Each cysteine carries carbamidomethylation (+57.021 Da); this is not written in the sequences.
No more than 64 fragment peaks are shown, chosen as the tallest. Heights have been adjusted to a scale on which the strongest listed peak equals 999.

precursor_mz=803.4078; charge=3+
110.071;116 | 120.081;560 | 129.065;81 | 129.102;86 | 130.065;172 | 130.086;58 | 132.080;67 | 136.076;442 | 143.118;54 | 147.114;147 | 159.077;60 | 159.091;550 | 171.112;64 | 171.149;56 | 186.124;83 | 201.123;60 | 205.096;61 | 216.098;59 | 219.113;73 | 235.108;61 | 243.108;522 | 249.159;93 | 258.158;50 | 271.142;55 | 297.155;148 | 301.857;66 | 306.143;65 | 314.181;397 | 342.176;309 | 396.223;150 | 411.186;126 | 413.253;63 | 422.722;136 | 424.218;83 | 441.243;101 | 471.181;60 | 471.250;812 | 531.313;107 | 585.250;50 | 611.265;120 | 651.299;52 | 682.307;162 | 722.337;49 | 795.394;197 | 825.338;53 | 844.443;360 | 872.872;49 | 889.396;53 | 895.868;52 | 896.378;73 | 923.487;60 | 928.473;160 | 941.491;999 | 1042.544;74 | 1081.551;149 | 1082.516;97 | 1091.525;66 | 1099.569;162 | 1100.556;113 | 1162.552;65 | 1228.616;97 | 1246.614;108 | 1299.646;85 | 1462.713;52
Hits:
- AGNVVTSDIAYAFGTPPTDAEAIK	confident, 99%
Modified residues: none
Precursor error: +4.5 ppm
Matched intensity: 73%
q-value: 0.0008
Precursor neutral mass: 2407.202 Da
Peptide ends: one end was not made by the enzyme
Order not fixed by the main ion series: A1-G2, T6-A10, P17-D19, A20-I23
Fragment assignments:
| m/z | ion |
|---|---|
| 120.081 | imm F |
| 129.065 | b2 |
| 129.102 | y1-H2O |
| 130.086 | y1-NH3 |
| 136.076 | imm Y |
| 147.114 | y1 |
| 159.077 | int GT |
| 201.123 | int VT |
| 205.096 | int FG |
| 219.113 | int AF |
| 235.108 | int AY |
| 243.108 | b3 |
| 271.142 | int GNV |
| 306.143 | int AYA |
| 314.181 | a4 |
| 342.176 | b4 |
| 411.186 | int PPTD |
| 413.253 | a5 |
| 422.722 | y8^2 |
| 424.218 | b5-NH3 |
| 441.243 | b5 |
| 471.250 | y9^2 |
| 531.313 | y5 |
| 585.250 | int PTDAEA |
| 611.265 | int PPTDAE |
| 844.443 | y8 |
| 923.487 | y9-H2O |
| 928.473 | b10 |
| 941.491 | y9 |
| 1042.544 | y10 |
| 1081.551 | y11-H2O |
| 1082.516 | y11-NH3 |
| 1091.525 | b11 |
| 1099.569 | y11 |
| 1162.552 | b12 |
| 1228.616 | y12-H2O |
| 1246.614 | y12 |
| 1299.646 | y13-H2O |
| 1462.713 | y14-H2O |

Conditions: Protein cleavage by trypsin. The fragmentation method was HCD, and the measurements were made on Q Exactive.